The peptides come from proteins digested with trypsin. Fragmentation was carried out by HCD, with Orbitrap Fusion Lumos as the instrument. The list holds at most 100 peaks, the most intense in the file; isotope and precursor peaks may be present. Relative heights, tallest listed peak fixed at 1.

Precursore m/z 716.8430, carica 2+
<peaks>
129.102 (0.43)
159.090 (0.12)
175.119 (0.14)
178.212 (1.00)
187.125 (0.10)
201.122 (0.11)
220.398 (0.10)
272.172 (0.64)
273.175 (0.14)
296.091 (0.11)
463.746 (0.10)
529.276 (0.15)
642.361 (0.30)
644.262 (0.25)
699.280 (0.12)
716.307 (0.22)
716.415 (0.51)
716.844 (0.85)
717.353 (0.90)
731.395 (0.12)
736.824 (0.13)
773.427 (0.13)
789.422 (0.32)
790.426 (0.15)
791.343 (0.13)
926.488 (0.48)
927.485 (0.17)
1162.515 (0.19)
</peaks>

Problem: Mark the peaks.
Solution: 175.119 -> y1; 272.172 -> y2; 273.175 -> y2 iso1; 463.746 -> y8(2+); 529.276 -> y5; 642.361 -> y6; 644.262 -> b6; 716.844 -> parent(2+); 789.422 -> y7; 790.426 -> y7 iso1; 791.343 -> b7; 926.488 -> y8; 927.485 -> y8 iso1

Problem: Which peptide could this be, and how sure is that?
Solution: MGNGFHFLAGEPR
Assignment confidence: 0.99
Runners-up: n/a

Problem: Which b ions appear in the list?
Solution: b6 and b7.